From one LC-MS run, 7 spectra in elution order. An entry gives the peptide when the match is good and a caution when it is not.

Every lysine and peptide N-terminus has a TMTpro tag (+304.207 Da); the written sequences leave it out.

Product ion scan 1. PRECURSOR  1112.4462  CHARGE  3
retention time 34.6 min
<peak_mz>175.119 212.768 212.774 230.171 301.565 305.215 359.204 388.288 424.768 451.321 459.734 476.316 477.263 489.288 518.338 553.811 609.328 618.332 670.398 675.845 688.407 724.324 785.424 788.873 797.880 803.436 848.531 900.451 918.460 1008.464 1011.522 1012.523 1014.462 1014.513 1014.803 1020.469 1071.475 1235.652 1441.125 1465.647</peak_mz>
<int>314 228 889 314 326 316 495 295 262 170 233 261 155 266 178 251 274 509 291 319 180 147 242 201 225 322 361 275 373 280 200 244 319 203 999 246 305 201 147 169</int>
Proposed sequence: GRST(+79.97)DDY(+79.97)S(+79.97)EADEDDEEEGKPSR
Confidence in the match: tentative
Also possible: GRS(+79.97)TDDY(+79.97)S(+79.97)EADEDDEEEGKPSR (speculative)
Localization is not certain.
Fragment matches (best match): 175.119 y1+; 359.204 y3+; 848.531 y5+; 424.768 y5++; 489.288 y6++; 553.811 y7++; 1235.652 y8+; 618.332 y8++; 675.845 y9++; 797.880 y11++; 518.338 b2+; 609.328 y8-H2O++; 788.873 y11-H2O++; 688.407 b4-H3PO4+; 803.436 b5-H3PO4+; 918.460 b6-H3PO4+; 459.734 b6-H3PO4++; 305.215 tag ion

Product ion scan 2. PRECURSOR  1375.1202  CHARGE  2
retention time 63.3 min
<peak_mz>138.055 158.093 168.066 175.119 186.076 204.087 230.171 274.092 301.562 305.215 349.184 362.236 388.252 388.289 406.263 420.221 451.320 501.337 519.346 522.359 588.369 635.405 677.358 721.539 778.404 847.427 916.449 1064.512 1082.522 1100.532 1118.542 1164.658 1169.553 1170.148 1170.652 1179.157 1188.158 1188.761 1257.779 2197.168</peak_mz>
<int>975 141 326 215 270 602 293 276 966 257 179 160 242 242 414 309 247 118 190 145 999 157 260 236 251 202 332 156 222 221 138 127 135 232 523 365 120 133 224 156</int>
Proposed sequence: TLS(+79.97)PAKS(+79.97)PSS(+79.97)S(+79.97)TGSIASSR
Confidence in the match: tentative
Also possible: TLS(+79.97)PAKS(+79.97)PS(+79.97)SS(+79.97)TGSIASSR (speculative); TLS(+79.97)PAKSPS(+79.97)S(+79.97)S(+79.97)TGSIASSR (speculative)
Localization is not certain.
Fragment matches (best match): 175.119 y1+; 349.184 y3+; 420.221 y4+; 677.358 y7+; 778.404 y8+; 406.263 b1+; 519.346 b2+; 158.093 y1-NH3+; 847.427 y9-H3PO4+; 501.337 b2-H2O+; 588.369 b3-H3PO4+; 1188.761 b6-H3PO4+; 305.215 tag ion

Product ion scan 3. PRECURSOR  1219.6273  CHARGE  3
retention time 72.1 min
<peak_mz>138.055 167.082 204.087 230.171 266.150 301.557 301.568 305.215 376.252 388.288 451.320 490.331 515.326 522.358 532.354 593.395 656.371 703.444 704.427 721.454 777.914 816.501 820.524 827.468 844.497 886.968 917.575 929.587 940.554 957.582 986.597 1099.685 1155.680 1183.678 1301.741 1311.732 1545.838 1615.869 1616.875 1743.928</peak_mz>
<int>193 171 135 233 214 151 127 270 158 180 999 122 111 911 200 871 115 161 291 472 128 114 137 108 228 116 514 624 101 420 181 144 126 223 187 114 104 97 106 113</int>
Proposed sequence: ARPSQLPEQSSSAQQNGSVSDIS(+79.97)PVQAAK as its M+1 isotope
Confidence in the match: firm
Also possible: none close
Modifications: phosphorylation on S23
Calculated mass: 3654.8500 Da
Fragment matches: 451.320 y1+; 522.358 y2+; 593.395 y3+; 721.454 y4+; 820.524 y5+; 917.575 y6+; 376.252 b1+; 532.354 b2+; 844.497 b5+; 957.582 b6+; 1183.678 b8+; 1311.732 b9+; 656.371 b9++; 703.444 y4-H2O+; 704.427 y4-NH3+; 986.597 y7-H3PO4+; 1099.685 y8-H3PO4+; 1301.741 y10-H3PO4+; 515.326 b2-NH3+; 827.468 b5-NH3+; 940.554 b6-NH3+; 777.914 b12-H2O++; 816.501 a5+; 929.587 a6+; 1155.680 a8+; 305.215 tag ion

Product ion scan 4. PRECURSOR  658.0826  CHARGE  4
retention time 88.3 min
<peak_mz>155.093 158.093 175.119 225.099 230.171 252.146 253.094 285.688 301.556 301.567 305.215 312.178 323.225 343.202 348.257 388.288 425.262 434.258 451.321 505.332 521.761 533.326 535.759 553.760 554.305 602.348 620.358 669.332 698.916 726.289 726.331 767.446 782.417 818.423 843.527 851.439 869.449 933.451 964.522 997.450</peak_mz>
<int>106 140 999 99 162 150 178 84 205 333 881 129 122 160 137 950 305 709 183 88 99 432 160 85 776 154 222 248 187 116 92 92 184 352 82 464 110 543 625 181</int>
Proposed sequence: EVSM(+15.99)DDHKLS(+79.97)LDELHR as its M+1 isotope
Confidence in the match: firm
Also possible: none close
Modifications: oxidation on M4 and phosphorylation on S10
Calculated mass: 2627.2912 Da
Fragment matches: 175.119 y1+; 312.178 y2+; 425.262 y3+; 554.305 y4+; 669.332 y5+; 782.417 y6+; 434.258 b1+; 533.326 b2+; 620.358 b3+; 997.450 b6+; 158.093 y1-NH3+; 851.439 y7-H3PO4+; 964.522 y8-H3PO4+; 698.916 y9-H3PO4++; 767.446 y10-H3PO4++; 602.348 b3-H2O+; 818.423 b5-CH4SO+; 933.451 b6-CH4SO+; 505.332 a2+; 225.099 internal DH-CO; 253.094 internal DH; 305.215 tag ion

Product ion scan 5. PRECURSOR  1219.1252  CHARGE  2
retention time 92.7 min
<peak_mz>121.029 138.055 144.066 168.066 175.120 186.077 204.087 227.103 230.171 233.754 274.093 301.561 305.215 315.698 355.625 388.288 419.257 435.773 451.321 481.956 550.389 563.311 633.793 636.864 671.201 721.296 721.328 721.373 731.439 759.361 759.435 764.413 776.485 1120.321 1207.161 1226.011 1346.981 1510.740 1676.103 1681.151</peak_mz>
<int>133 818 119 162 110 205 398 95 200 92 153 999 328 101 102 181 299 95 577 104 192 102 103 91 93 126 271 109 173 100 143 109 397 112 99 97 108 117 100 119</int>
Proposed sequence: NSGPVSEVNTGFS(+79.97)PEVK as its M+1 isotope
Confidence in the match: tentative
Also possible: NSGPVS(+79.97)EVNTGFSPEVK as its M+1 isotope (speculative); NSGPVSEVNT(+79.97)GFSPEVK as its M+1 isotope (speculative)
Localization is not certain.
Fragment matches (best match): 451.321 y1+; 550.389 y2+; 776.485 y4+; 419.257 b1+; 563.311 b3+; 759.435 b5+; 731.439 a5+; 305.215 tag ion

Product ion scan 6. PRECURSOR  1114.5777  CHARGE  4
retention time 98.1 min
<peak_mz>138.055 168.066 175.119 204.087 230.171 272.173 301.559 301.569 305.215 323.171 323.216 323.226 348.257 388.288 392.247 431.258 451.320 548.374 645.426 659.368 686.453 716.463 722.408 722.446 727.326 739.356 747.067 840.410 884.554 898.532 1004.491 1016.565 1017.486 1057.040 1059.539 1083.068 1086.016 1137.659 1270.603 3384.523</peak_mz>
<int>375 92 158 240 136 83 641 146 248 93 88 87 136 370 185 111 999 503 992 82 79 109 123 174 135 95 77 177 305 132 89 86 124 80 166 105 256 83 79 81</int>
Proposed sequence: GS(+79.97)IDREDGSFQGPTGNQHIYQPVGKPDPAAPPK as its M+2 isotope
Confidence in the match: good
Also possible: none close
Modifications: phosphorylation on S2
Calculated mass: 4452.2685 Da
Fragment matches: 451.320 y1+; 548.374 y2+; 645.426 y3+; 323.216 y3++; 716.463 y4+; 884.554 y6+; 431.258 b2-H3PO4+; 659.368 b4-H3PO4+; 1059.539 b7-H3PO4+; 686.453 internal PVGK; 898.532 internal PVGKPD; 305.215 tag ion

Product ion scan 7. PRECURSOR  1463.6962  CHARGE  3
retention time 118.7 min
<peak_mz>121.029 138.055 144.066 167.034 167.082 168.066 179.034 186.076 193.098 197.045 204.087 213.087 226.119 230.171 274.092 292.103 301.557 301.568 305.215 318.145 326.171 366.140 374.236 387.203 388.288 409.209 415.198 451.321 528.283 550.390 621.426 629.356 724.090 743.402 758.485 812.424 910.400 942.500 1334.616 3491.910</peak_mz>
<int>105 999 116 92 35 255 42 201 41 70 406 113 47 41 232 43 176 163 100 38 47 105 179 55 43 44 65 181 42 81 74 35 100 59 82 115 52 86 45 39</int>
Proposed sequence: S(+79.97)PSANS(+79.97)PQSSAVSPTPDITSEPPGYIYSSNFHAVK as its M+1 isotope
Confidence in the match: speculative
Also possible: S(+79.97)PSANSPQSSAVS(+79.97)PTPDITSEPPGYIYSSNFHAVK as its M+1 isotope (speculative); S(+79.97)PSANSPQSSAVSPT(+79.97)PDITSEPPGYIYSSNFHAVK as its M+1 isotope (speculative)
Localization is not certain.
Fragment matches (best match): 451.321 y1+; 550.390 y2+; 621.426 y3+; 758.485 y4+; 942.500 y14++; 629.356 b4-H3PO4+; 743.402 b5-H3PO4+; 910.400 b6-H3PO4+; 305.215 tag ion

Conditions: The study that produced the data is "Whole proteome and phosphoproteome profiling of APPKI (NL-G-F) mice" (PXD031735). This sample is of Mus musculus origin. Brain proteome and phosphoproteome of APP knock-in (NL-G-F) mice were profiled with TMT labelling and compared with wild type controls to understand molecular changes in amyloid pathology. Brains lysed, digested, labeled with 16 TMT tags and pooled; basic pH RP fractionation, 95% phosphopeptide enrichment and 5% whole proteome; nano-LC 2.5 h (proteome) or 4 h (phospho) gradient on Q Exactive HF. Enzyme: trypsin. Spectra were recorded on Q Exactive HF using HCD fragmentation.